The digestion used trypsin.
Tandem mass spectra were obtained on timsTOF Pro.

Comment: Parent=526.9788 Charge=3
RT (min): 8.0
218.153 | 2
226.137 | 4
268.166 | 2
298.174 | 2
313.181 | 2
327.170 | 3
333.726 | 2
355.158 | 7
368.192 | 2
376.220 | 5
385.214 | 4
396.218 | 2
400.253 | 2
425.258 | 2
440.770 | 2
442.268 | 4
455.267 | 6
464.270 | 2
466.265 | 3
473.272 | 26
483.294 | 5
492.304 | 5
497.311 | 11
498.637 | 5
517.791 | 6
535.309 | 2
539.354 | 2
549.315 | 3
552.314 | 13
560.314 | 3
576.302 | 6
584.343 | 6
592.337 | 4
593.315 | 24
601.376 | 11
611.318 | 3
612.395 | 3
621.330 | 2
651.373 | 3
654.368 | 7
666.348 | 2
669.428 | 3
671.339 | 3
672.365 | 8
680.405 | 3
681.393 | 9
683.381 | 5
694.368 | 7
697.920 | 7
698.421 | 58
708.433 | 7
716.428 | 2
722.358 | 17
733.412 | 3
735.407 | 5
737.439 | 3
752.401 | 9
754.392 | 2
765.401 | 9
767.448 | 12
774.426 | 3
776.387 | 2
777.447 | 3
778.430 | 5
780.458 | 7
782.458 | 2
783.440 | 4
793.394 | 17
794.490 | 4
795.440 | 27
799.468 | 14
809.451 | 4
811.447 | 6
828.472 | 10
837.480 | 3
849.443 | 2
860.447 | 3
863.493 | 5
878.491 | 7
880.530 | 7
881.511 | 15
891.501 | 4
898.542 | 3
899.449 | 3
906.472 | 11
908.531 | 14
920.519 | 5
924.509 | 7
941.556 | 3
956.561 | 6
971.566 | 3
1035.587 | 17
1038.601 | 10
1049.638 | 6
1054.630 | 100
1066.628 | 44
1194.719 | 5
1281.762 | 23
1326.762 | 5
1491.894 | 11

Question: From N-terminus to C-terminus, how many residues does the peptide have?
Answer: Residue count: 16.

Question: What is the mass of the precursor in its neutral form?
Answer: 1577.915 Da, obtained as 3 × (m/z − 1.00728).

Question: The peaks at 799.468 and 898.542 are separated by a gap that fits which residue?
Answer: The gap amounts to 99.074; the matching residue is valine (V) at residue mass 99.068.

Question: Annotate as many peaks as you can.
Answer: 218.15 [y2 +AK], 376.22 [y4 +SA], 473.27 [y5 +P], 601.38 [y6 +K], 698.42 [y7 +P], 799.47 [y8 +T], 898.54 [y9 +V], 1066.63 [y11 +PA], 1194.72 [y12 +K], 1281.76 [y13 +S], 697.92 [y14(2+) +L], 1491.89 [y15 +P], 298.17 [b3 +SPL], 385.21 [b4 +S], 681.39 [b7 +KPA], 780.46 [b8 +V], 881.51 [b9 +T], 455.27 [y5-H2O], 584.34 [y6-NH3], 680.41 [y7-H2O], 880.53 [y9-H2O], 440.77 [y9-H2O(2+)], 737.44 [y15-H2O(2+)], 592.34 [b6-H2O], 863.49 [b9-H2O], 268.17 [int. PAV], 466.27 [int. PAVTP], 552.31 [int. PKPSAA]

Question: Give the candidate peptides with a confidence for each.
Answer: SPLSKPAVTPKPSAAK
Confidence: very high

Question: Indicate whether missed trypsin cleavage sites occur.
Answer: Missed cleavages: none.